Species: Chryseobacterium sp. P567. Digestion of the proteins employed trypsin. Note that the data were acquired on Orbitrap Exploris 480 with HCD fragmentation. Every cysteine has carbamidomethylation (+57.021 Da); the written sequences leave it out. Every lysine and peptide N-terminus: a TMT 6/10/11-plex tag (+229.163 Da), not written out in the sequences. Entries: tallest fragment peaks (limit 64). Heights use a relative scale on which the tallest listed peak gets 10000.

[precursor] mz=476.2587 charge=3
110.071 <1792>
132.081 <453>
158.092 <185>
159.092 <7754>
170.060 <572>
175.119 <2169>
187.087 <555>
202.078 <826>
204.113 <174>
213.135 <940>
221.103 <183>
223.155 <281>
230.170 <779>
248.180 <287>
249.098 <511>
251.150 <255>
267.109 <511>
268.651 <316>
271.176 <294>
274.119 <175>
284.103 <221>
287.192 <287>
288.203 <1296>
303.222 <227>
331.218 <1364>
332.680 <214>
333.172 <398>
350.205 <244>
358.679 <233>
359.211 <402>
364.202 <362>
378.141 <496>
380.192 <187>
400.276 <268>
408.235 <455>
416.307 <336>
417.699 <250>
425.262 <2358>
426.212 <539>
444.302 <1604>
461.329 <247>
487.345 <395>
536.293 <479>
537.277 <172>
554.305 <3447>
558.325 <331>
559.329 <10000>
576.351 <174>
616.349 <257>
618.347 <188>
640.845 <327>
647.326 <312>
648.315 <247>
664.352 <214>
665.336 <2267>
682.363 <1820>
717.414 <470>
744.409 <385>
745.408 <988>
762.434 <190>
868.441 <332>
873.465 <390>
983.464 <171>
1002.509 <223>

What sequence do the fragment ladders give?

The precursor sits at m/z 476.2587 with charge 3+, so the neutral mass is 1425.754 Da.

y ladder as read from the C-terminus, with water plus a proton (19.018) as the base:
y1 175.119: +156.101 = R
y2 288.203: +113.084 = L/I
y3 425.262: +137.059 = H
y4 554.305: +129.043 = E
y5 682.363: +128.058 = Q
y6 868.441: +186.078 = W
y7 983.464: +115.023 = D
Difference between MH+ and the last y ion: 443.30 = a gap that could be L/I + T, after taking off the terminal +229.16

From a start of one proton (1.007), the b ions read from the N-terminal end:
b1 331.218: +330.211 = T with the terminal +229.16
b2 444.302: +113.084 = L/I
b3 559.329: +115.027 = D
b4 745.408: +186.079 = W
b5 873.465: +128.057 = Q
b6 1002.509: +129.044 = E
Last b ion to whole peptide (MH+, less water): 406.24 = a gap of unknown composition

We match the spectrum to TLDWQEHIR, calculated mass 1425.757 Da. Caveat: nothing in these steps tells L from I.

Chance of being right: 0.99
Fragment matches:
ion	m/z
y1	175.119
y2	288.203
y3	425.262
y3²⁺	213.135
y4	554.305
y5	682.363
y6	868.441
y7	983.464
b1	331.218
b2	444.302
b3	559.329
b4	745.408
b5	873.465
b6	1002.509
y1-NH3	158.092
y2-NH3	271.176
y3-NH3	408.235
y4-H2O	536.293
y4-NH3	537.277
y4-H2O²⁺	268.651
y5-H2O	664.352
y5-NH3	665.336
y5-H2O²⁺	332.680
y5-NH3²⁺	333.172
y6-NH3²⁺	426.212
a1	303.222
a2	416.307
a4	717.414
internal HI-CO	223.155
internal EH-H2O	249.098
internal HI	251.150
internal EH	267.109
internal EHI	380.192
imm. H	110.071
imm. W	159.092
intact tag	230.170